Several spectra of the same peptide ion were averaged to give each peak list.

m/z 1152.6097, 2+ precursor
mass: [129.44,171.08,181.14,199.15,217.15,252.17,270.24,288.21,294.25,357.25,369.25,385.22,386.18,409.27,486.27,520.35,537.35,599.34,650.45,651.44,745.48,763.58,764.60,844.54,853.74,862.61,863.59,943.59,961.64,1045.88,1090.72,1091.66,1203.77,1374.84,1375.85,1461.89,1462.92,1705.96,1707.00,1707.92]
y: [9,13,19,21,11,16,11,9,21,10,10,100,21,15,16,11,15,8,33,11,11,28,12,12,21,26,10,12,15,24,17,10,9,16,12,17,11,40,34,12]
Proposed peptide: ITPTADPFSGNLEVVILQDFK, 99%
PTMs: none; Chemical formula: C106H166N24O33; Calculated monoisotopic mass: 2303.2049 Da; Explained intensity: 75%; Cleavages seen: 12 of 20
Peak labels:
294.25: y2+ or b3-H2O+
385.22: a4+
409.27: y3+
520.35: y4-NH3+
537.35: y4+
599.34: b6+
650.45: y5+
651.44: y5+ M+1
745.48: y6-H2O+
763.58: y6+
764.60: y6+ M+1
844.54: y7-H2O+ or y15-H2O++
853.74: y15++
862.61: y7+
863.59: y7+ M+1
943.59: y8-H2O+
961.64: y8+
1045.88: y19++
1090.72: y9+
1091.66: y9+ M+1
1203.77: y10+
1374.84: y12+
1375.85: y12+ M+1
1461.89: y13+
1462.92: y13+ M+1
1705.96: y15+
1707.00: y15+ M+1

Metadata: The sample derives from Zea mays. Fragmentation | HCD. Fragment masses are of low resolution, good to about 0.5 m/z.